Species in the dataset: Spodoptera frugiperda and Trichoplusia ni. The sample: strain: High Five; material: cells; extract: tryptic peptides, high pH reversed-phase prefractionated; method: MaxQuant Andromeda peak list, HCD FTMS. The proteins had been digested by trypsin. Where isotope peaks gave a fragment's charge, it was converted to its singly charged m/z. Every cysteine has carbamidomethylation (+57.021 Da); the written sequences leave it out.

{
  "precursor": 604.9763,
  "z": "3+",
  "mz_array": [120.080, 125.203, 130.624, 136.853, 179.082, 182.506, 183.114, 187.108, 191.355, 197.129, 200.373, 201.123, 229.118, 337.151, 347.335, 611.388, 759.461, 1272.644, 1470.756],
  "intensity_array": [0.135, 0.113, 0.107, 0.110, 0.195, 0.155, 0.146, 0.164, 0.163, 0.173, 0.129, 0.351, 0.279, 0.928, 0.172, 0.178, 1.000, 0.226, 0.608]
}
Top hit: LDNPTSNMDTLTHLLK
ID confidence: 0.90
Molecular formula: C77H129N21O27S
Calculated monoisotopic mass: 1811.9087 Da
Mass error: -0.9 ppm
Explained intensity: 31%
Backbone bonds with an ion: 4 of 15
Source protein: Proton-coupled amino acid transporter-like protein pathetic isoform X1 (LOC113494023, A0A7E5VIC7)
Measured neutral mass: 1811.907 Da
Stretches of unproven order: L1-D2, P4-T5, S6-L11, T12-K16
Identified fragments:
y13	1470.756
a2	201.123
b2	229.118
y11	1272.644
y5	611.388